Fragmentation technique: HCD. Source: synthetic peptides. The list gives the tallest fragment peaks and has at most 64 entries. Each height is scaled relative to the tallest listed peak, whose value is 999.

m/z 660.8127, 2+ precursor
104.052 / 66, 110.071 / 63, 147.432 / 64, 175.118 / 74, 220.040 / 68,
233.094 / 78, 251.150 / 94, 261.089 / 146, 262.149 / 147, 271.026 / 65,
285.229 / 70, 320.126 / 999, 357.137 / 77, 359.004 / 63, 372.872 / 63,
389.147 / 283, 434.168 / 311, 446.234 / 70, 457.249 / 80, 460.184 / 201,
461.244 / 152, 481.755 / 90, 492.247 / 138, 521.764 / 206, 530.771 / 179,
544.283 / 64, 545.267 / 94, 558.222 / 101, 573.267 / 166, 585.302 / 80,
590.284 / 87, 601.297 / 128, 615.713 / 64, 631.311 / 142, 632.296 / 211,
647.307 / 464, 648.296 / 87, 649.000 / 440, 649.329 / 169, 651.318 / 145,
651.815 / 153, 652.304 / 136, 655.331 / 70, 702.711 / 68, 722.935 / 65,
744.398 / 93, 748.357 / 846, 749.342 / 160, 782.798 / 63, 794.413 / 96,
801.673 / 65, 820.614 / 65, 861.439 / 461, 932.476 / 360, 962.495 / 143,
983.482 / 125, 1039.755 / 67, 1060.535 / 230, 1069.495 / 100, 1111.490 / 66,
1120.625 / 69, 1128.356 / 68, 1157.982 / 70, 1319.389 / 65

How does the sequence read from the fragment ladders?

Precursor (2+) at m/z 660.8127: neutral mass 1319.611 Da.

y ions, from the C-terminus, starting at water plus a proton (19.018):
y1 175.118: +156.100 = R
y2 262.149: +87.031 = S
y4 461.244: +199.095 = a gap that may be A + Q (this step gives no order)
y5 590.284: +129.040 = E
y6 647.307: +57.023 = G
y7 748.357: +101.050 = T
y8 861.439: +113.082 = L/I
y9 932.476: +71.037 = A
y10 1060.535: +128.059 = Q
The gap from the last y ion to the whole peptide (MH+) is 260.08, which corresponds to a gap that may be E + M (this step gives no order)

b ions, from the N-terminus, starting at a proton (1.007):
b2 261.089: +260.082 = a gap that may be E + M (this step gives no order)
b3 389.147: +128.058 = Q
b4 460.184: +71.037 = A
b5 573.267: +113.083 = L/I

So far the sequence reads [260.082]QALTGE[199.095]SR, with masses in place of the unread parts. Leu and Ile weigh the same, so both are written L.

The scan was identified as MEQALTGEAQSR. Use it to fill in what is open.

Gap 260.082 -> ME (260.083)
Gap 199.095 -> AQ (199.096)
Whole peptide: calculated 1319.614 Da, measured 1319.611.

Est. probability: 99%
Annotated peaks: y1 +R = 175.118, y2 +S = 262.149, y4 +AQ = 461.244, y5 +E = 590.284, y6 +G = 647.307, y7 +T = 748.357, y8 +L = 861.439, y9 +A = 932.476, y10 +Q = 1060.535, y10^2 = 530.771, b2 +ME = 261.089, b3 +Q = 389.147, b4 +A = 460.184, b5 +L = 573.267, y10-H2O^2 = 521.764, a2 = 233.094, precursor-NH3^2 = 652.304, immonium M = 104.052